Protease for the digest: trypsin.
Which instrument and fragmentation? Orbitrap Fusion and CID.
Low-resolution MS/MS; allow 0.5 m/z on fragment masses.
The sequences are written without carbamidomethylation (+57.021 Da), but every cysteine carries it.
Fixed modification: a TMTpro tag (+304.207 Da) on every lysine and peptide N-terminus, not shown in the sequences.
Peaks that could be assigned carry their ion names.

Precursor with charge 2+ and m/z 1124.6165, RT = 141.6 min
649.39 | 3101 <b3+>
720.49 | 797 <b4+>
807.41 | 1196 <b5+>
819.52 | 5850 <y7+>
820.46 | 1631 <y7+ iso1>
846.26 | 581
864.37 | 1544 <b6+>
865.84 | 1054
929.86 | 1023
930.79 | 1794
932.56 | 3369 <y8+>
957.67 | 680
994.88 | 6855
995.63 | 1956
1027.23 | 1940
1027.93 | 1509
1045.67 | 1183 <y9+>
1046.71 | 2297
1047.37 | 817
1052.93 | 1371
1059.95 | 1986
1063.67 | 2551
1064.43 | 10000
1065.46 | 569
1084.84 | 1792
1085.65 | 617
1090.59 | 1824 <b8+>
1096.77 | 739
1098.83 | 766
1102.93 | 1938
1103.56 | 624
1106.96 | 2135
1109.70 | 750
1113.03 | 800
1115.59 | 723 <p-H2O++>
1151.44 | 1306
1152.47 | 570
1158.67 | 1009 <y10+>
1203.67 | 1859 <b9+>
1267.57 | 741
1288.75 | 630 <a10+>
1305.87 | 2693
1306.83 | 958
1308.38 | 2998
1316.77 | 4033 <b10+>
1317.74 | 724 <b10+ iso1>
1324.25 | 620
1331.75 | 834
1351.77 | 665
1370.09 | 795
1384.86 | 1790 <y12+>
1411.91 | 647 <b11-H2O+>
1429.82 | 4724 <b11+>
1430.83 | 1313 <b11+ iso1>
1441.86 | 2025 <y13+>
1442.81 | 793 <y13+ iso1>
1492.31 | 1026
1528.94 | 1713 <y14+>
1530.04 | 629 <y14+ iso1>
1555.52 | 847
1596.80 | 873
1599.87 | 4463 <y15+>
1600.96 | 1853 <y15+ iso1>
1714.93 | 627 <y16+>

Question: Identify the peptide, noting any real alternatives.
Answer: TQDASGPELILPASIEFR
Estimated confidence: 99%

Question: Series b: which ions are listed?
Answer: b3, b4, b5, b6, b8, b9, b10 and b11.

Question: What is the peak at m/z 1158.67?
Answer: The m/z 1158.67 peak is y10+, meaning the last 10 residues (LILPASIEFR), charge 1+.

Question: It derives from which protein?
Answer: Afadin (AFDN, P55196), residues 591 to 608.

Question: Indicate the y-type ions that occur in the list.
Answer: y7, y8, y9, y10, y12, y13, y14, y15 and y16.